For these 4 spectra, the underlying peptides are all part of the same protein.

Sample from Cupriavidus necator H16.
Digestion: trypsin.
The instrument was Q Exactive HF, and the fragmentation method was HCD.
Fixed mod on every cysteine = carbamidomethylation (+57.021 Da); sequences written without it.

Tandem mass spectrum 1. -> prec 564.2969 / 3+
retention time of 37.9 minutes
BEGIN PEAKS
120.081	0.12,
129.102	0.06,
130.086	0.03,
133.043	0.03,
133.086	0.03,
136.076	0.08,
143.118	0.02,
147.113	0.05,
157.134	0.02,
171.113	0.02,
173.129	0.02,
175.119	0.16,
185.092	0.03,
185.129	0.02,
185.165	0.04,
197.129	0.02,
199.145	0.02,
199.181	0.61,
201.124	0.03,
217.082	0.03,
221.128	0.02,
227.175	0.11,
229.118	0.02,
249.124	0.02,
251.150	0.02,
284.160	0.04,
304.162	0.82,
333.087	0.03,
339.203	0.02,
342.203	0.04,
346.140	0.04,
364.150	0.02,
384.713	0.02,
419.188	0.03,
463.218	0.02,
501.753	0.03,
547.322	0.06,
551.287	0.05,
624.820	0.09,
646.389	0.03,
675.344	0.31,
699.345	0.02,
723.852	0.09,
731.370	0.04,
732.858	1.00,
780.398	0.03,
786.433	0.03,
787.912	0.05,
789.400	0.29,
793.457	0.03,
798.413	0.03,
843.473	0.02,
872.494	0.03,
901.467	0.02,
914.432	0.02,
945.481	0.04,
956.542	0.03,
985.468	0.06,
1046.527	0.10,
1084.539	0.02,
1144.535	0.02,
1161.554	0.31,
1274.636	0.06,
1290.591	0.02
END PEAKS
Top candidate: IIDTFVANRIEDER
Estimated probability: 0.99
Assigned peaks: Imm-F (120.081) | internal VA-28 (143.118) | internal VA (171.113) | y1 (175.119) | a2 (199.181) | internal ID-28 (201.124) | internal DT (217.082) | internal TF-28 (221.128) | b2 (227.175) | internal ID (229.118) | internal TF (249.124) | y2 (304.162) | b3 (342.203) | internal DTF-18 (346.140) | internal DTF (364.150) | y3 (419.188) | internal DTFV (463.218) | y8^2 (501.753) | y9^2 (551.287) | y10^2 (624.820) | y11^2 (675.344) | y12-18^2 (723.852) | y12^2 (732.858) | y13-18^2 (780.398) | y13^2 (789.400) | y7-17 (914.432) | y8-17 (985.468) | y9-17 (1084.539)
Probable co-eluting peptide: DGCFVGTLTR, charge 2, m/z 563.27; its peaks: b3 (333.087) | y5 (547.322) | y6 (646.389) | y7 (793.457)

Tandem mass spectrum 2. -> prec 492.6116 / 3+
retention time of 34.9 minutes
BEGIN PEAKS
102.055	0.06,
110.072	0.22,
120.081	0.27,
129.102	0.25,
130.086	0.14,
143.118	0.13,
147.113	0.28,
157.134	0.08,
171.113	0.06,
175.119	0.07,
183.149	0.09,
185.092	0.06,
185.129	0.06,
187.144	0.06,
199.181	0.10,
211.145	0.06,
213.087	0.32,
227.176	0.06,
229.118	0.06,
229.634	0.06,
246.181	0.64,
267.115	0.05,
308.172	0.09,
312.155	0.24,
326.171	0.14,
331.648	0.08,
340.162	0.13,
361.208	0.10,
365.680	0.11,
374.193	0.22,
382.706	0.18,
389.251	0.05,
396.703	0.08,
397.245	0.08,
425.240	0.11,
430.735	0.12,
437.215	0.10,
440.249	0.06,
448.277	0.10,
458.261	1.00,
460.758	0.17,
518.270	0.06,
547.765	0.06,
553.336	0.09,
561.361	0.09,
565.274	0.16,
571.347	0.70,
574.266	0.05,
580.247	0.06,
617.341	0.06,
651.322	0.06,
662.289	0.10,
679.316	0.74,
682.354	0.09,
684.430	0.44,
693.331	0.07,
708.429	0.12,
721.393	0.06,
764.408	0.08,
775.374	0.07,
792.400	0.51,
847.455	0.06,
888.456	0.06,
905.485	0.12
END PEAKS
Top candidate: VAHEQNLILPDVK
Estimated probability: 0.99
Assigned peaks: Imm-E (102.055) | Imm-H (110.072) | y1-18 (129.102) | y1-17 (130.086) | a2 (143.118) | y1 (147.113) | b2 (171.113) | internal LP-28 (183.149) | internal PD-28 (185.092) | internal LI-28 (199.181) | internal LP (211.145) | internal PD (213.087) | internal LI (227.176) | y4^2 (229.634) | y2 (246.181) | b3 (308.172) | internal PDV (312.155) | internal LPD (326.171) | b6-17^2 (331.648) | b6^2 (340.162) | y3 (361.208) | b7^2 (396.703) | internal LPDV (425.240) | b4 (437.215) | y4-18 (440.249) | y4 (458.261) | y5-18 (553.336) | b5 (565.274) | y5 (571.347) | a6 (651.322) | b6-17 (662.289) | b6 (679.316) | y6 (684.430) | a7 (764.408) | b7-17 (775.374) | b7 (792.400) | b8-17 (888.456) | b8 (905.485)

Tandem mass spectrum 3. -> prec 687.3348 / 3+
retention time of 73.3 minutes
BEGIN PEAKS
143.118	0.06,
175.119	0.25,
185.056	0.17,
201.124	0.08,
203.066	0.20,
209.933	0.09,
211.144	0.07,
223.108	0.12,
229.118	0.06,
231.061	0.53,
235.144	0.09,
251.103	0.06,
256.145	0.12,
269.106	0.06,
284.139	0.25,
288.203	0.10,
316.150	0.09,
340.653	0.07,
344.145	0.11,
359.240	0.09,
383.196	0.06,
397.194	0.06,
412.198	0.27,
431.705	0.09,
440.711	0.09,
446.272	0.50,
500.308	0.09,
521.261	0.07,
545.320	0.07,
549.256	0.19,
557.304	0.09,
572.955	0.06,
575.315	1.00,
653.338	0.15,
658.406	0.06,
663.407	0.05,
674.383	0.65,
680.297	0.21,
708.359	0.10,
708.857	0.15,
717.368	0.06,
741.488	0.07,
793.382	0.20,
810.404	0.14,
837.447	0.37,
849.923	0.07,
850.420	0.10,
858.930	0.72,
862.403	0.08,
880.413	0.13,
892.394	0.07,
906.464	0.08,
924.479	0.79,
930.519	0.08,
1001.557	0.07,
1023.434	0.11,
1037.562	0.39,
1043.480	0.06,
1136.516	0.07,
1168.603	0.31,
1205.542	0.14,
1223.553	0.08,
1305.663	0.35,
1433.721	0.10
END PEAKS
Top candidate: DDLPWQHMLSYVESAIR
Estimated probability: 0.99
Assigned peaks: y1 (175.119) | internal LS (201.124) | a2 (203.066) | internal LP (211.144) | internal SY-28 (223.108) | internal DL (229.118) | b2 (231.061) | internal SY (251.103) | internal PW-28 (256.145) | internal HM (269.106) | internal PW (284.139) | y2 (288.203) | a3 (316.150) | b3 (344.145) | y3 (359.240) | internal PWQ (412.198) | y4 (446.272) | internal PWQH (549.256) | y5-18 (557.304) | y14^3 (572.955) | y5 (575.315) | y11^2 (653.338) | y6 (674.383) | internal PWQHM (680.297) | y12-18^2 (708.359) | y12-17^2 (708.857) | y12^2 (717.368) | internal PWQHML (793.382) | y13^2 (810.404) | y7 (837.447) | y14-18^2 (849.923) | y14-17^2 (850.420) | y14^2 (858.930) | b7 (892.394) | y8-18 (906.464) | y8 (924.479) | b8 (1023.434) | y9 (1037.562) | b9 (1136.516) | y10 (1168.603) | b10-18 (1205.542) | b10 (1223.553) | y11 (1305.663) | y12 (1433.721)

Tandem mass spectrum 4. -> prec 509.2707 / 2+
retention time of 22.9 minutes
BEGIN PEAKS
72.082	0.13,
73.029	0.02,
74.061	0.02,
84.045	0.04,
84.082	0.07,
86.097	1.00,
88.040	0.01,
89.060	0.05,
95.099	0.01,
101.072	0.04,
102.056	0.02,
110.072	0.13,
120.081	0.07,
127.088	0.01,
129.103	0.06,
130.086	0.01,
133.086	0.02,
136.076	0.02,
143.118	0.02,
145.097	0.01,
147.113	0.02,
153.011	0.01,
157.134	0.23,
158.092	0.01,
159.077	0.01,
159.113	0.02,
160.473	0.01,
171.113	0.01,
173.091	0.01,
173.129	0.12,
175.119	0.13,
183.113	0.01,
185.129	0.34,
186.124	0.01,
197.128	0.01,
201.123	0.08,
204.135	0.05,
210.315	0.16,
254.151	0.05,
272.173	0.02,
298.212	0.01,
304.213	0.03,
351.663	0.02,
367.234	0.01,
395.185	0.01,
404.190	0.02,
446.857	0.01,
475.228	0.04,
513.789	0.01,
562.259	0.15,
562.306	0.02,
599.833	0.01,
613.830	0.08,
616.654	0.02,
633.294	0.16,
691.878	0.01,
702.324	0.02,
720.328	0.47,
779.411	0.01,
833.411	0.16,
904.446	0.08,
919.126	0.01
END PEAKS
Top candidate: IAISASANDR
Estimated probability: 0.99
Assigned peaks: Imm-L/I (86.097) | Imm-D (88.040) | a2 (157.134) | y1-17 (158.092) | internal SA (159.077) | internal IS-28 (173.129) | y1 (175.119) | internal IS-18 (183.113) | b2 (185.129) | internal IS (201.123) | b3 (298.212) | y7-18^2 (351.663) | b4-18 (367.234) | y3 (404.190) | y4 (475.228) | y5 (562.259) | y6 (633.294) | y7-18 (702.324) | y7 (720.328) | y8 (833.411) | y9 (904.446)

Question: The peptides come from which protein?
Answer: Nitrite/sulfite reductase (cysI1, Q0K7E6).

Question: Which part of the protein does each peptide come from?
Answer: IAISASANDR (168-177), DDLPWQHMLSYVESAIR (219-235), VAHEQNLILPDVK (374-386), IIDTFVANRIEDER (518-531).

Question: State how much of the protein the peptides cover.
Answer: 54 of the 560 residues, or 10%.